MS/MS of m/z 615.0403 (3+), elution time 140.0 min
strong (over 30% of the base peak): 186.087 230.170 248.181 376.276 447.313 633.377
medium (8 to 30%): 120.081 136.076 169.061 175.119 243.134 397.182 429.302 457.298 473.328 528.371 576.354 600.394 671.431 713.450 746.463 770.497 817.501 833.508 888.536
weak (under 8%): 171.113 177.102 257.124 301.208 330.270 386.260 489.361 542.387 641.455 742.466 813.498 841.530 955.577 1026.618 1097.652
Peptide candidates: {"GQVAK(+229.16)LEAALGEAK(+229.16)": "99%"}
PTMs: a TMT 6/10/11-plex tag on K5 and a TMT 6/10/11-plex tag on K14; Formula: C76[13C]8H145N19[15N]2O24; Monoisotopic mass: 1842.0980 Da; Precursor mass error: +0.6 ppm; Matched intensity: 72%; Bond coverage: 9 of 13; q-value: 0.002; Protein match: Prelamin-A/C (LMNA, P02545); Organism: Homo sapiens; Measured neutral mass: 1842.099 Da; Residues whose order the peaks leave open: G1-Q2, V3-K5, L6-E7
Marked peaks: 376.28 is y1, 447.31 is y2, 576.35 is y3, 633.38 is y4, 746.46 is y5, 817.50 is y6, 888.54 is y7, 186.09 is b2, 713.45 is b5, 955.58 is b7, 1026.62 is b8, 1097.65 is b9, 429.30 is y2-H2O, 169.06 is b2-NH3, 171.11 is internal VA, 243.13 is internal LE, 528.37 is internal VAK(+229.16), 542.39 is internal AK(+229.16)L, 600.39 is internal K(+229.16)LE, 641.46 is internal VAK(+229.16)L, 671.43 is internal AK(+229.16)LE, 230.17 is whole tag

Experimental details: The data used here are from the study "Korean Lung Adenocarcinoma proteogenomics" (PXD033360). Source organism: Homo sapiens. Experimental condition: material: lung tissue; clinical group: never-smoker lung adenocarcinoma without EGFR or ALK alteration; extract: tryptic peptides, high-pH reversed-phase fraction, global proteome; fraction: 14. The protein sample was treated with trypsin for digestion. Mass spectrometer: Q Exactive. Fragmentation method: HCD.